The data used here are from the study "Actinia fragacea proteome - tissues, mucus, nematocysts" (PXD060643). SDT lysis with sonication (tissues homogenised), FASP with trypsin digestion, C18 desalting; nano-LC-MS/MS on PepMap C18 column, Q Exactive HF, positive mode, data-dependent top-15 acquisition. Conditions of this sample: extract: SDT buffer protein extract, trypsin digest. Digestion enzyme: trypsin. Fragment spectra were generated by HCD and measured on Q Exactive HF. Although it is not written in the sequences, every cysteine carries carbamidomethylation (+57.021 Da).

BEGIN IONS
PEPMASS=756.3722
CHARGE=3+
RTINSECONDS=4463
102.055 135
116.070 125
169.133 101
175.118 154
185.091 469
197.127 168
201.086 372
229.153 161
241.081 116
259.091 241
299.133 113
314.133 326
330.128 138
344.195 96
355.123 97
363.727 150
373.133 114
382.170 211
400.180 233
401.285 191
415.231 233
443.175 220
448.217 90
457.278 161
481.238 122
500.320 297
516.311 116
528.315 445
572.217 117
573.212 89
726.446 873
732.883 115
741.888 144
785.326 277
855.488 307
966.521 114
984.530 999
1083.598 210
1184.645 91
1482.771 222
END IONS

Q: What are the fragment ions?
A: 175.118 is y1, 401.285 is y3, 516.311 is y4, 726.446 is y6, 363.727 is y6^2+, 855.488 is y7, 984.530 is y8, 1083.598 is y9, 1184.645 is y10, 1482.771 is y13, 741.888 is y13^2+, 185.091 is b2, 314.133 is b3, 443.175 is b4, 572.217 is b5, 785.326 is b7, 966.521 is y8-H2O, 732.883 is y13-H2O^2+, 169.133 is internal VP-CO, 197.127 is internal VP, 201.086 is internal AE, 241.081 is internal EE-H2O, 259.091 is internal EE, 299.133 is internal PSN, 330.128 is internal AEE, 355.123 is internal EEN-H2O, 373.133 is internal EEN, 400.180 is internal PSNT, 102.055 is immonium E

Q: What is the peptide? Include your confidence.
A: [Acetyl]-AAEEENVPSNTVEEPLDLIR (confident)

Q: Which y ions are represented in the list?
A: y1, y3, y4, y6, y7, y8, y9, y10 and y13.

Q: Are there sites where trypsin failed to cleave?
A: No.

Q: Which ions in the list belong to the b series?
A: b2, b3, b4, b5 and b7.